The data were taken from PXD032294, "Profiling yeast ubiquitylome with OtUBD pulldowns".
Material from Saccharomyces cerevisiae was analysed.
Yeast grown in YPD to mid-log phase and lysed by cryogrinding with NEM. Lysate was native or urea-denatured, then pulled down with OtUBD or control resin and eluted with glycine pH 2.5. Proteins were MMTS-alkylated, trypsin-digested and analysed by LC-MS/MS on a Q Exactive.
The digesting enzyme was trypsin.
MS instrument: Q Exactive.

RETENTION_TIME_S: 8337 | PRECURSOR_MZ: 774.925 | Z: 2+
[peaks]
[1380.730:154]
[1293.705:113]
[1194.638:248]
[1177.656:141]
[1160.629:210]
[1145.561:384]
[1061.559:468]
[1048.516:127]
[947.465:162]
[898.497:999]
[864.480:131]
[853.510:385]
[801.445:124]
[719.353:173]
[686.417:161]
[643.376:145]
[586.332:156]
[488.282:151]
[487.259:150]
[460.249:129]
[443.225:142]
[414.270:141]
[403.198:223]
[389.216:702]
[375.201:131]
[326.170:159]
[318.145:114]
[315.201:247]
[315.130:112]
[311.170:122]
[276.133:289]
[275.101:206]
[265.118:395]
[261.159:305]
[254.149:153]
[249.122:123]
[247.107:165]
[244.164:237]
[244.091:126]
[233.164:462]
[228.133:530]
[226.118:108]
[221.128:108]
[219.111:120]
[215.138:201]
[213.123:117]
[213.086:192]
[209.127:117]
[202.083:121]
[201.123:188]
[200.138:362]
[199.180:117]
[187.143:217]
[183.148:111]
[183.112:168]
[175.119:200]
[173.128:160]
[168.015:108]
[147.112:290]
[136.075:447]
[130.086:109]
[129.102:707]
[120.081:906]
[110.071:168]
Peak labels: 120.081 is immonium F, 129.102 is y1-H2O, 130.086 is y1-NH3, 136.075 is immonium Y, 147.112 is y1, 200.138 is y2-H2O, 201.123 is y2-NH3, 233.164 is a2, 261.159 is b2, 326.170 is internal-PDL, 375.201 is internal-FQV, 389.216 is b3, 443.225 is y4-NH3, 460.249 is y4, 488.282 is b4, 686.417 is y6, 801.445 is y7, 898.497 is y8, 1061.559 is y9, 1160.629 is y10
Assignment: LFQVYPDLLQNAK
Match confidence: confident, 99%
Competing matches: none close
PTMs: none; Monoisotopic mass: 1547.8348 Da; Share of listed intensity explained: 47%; Organism: Saccharomyces cerevisiae; Residues the ladder does not order: L1-F2, Q10-A12